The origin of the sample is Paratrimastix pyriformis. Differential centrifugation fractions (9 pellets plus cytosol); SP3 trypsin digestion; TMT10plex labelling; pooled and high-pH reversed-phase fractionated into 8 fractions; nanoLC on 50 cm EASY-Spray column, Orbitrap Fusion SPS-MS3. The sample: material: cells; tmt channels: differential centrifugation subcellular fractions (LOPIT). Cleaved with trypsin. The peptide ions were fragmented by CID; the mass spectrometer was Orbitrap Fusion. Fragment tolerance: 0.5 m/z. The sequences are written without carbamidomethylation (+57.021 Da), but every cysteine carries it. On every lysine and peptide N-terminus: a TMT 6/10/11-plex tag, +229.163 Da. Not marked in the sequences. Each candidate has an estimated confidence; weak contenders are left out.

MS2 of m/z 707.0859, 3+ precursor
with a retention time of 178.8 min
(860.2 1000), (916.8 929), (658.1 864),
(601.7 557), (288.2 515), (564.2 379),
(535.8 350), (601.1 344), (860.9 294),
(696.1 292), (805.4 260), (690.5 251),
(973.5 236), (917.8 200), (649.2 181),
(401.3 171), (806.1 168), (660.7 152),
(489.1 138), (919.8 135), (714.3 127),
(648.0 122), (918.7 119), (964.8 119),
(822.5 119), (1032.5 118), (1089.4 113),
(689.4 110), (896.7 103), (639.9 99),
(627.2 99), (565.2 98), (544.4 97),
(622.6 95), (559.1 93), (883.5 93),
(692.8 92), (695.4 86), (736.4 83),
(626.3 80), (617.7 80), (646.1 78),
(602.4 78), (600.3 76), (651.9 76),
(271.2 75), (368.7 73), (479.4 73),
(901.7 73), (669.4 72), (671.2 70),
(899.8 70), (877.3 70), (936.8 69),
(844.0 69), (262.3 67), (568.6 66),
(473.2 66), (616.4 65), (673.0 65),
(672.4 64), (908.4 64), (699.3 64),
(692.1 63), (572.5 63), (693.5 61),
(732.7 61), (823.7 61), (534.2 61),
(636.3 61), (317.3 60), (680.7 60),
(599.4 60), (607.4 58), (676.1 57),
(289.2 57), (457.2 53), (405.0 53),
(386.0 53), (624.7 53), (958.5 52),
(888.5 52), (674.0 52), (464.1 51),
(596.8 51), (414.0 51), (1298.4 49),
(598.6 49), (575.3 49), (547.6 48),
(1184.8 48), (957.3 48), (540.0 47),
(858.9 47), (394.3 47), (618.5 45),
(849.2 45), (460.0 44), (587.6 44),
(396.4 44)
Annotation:
860.2 → b13²⁺
916.8 → b14²⁺
658.1 → b10²⁺
601.7 → b9²⁺
288.2 → y2
564.2 → y4
535.8 → b8-H2O²⁺
805.4 → y6
973.5 → b15²⁺
401.3 → y3
714.3 → b11²⁺
565.2 → y4 isotope
736.4 → y12²⁺
Interpretation: TM(ox)AVPETLLLLQYLIR
Confidence: 90%
Mods: oxidation on M2
Chemical formula: C95[13C]4H168N21[15N]O26S
Theoretical neutral mass: 2118.2325 Da
Explained intensity: 43%
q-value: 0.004
Organism: Paratrimastix pyriformis
Neutral mass: 2118.236 Da